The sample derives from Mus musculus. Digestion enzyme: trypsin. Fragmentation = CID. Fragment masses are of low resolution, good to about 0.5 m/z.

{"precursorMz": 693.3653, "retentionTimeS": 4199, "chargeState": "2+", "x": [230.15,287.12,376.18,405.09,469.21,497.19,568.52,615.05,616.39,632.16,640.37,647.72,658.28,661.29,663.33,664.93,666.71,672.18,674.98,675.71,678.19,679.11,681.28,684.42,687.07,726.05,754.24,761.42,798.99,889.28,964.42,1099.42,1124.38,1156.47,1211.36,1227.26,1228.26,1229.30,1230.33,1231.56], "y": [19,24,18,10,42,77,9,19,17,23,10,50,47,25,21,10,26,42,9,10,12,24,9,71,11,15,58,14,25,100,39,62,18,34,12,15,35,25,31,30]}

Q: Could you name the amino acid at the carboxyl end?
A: R, that is, arginine.

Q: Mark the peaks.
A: 632.16 -> y5, 889.28 -> y7 +PC[+57.0215], 1099.42 -> y9 +PL, 287.12 -> b1 +[+229.1629]-G, 497.19 -> b3 +PL, 754.24 -> b5 +PC[+57.0215], 964.42 -> b7 +PL, 1124.38 -> b8 +C[+57.0215], 1211.36 -> b9 +S, 405.09 -> y3-NH3, 469.21 -> a3, 684.42 -> parent-H2O++

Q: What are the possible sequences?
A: [+229.1629]-GPLPC[+57.0215]PLC[+57.0215]SR, probability 0.99

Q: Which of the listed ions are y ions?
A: y5, y7 and y9.

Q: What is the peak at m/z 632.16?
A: The peak at m/z 632.16 comes from y5, that is, the last 5 residues (PLCSR), charge 1+.

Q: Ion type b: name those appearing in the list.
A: b1, b3, b5, b7, b8 and b9.

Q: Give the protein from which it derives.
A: Serine/threonine-protein kinase LMTK3 (Lmtk3, Q5XJV6), residues 662 to 671.